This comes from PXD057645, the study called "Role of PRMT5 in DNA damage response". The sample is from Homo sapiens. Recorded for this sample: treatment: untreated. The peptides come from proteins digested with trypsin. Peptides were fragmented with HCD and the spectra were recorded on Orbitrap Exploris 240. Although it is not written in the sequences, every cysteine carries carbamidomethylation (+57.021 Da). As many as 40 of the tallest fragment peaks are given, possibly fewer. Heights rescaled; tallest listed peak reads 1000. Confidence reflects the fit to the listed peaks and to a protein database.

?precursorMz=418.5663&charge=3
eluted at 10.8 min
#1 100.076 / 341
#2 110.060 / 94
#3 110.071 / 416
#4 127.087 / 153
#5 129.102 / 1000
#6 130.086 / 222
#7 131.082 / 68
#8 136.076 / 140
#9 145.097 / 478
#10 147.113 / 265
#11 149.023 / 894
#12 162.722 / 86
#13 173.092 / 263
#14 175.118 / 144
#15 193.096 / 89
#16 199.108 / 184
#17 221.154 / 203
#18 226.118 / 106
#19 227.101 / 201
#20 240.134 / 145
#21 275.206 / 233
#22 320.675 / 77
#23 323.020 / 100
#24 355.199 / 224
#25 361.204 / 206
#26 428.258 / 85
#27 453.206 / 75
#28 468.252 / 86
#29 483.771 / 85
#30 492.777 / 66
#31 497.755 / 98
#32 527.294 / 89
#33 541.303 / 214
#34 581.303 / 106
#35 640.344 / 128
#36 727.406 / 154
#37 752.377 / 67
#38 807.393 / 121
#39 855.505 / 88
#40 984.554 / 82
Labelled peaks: 129.102 [y1-H2O]; 145.097 [a2]; 110.071 [imm H]; 147.113 [y1]; 173.092 [b2]; 275.206 [y2]; 355.199 [b7-H2O 2+]; 130.086 [y1-NH3]; 541.303 [y9 2+]; 361.204 [y9 3+]; 727.406 [b7]; 527.294 [y4]; 855.505 [y7]; 483.771 [y8-H2O 2+]; 428.258 [y7 2+]; 984.554 [y8]; 453.206 [int. SLHD]; 492.777 [y8 2+]
Proposed peptide: ATPEKSLHDKK
P(correct): 0.99
Lower-ranked matches: none found
PTMs: none | Theoretical neutral mass: 1252.6776 Da | Precursor mass error: -0.4 ppm | Bond coverage: 6 of 10 | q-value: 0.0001 | Observed mass: 1252.677 Da | Residues whose order the peaks leave open: A1-T2, K5-L7, H8-D9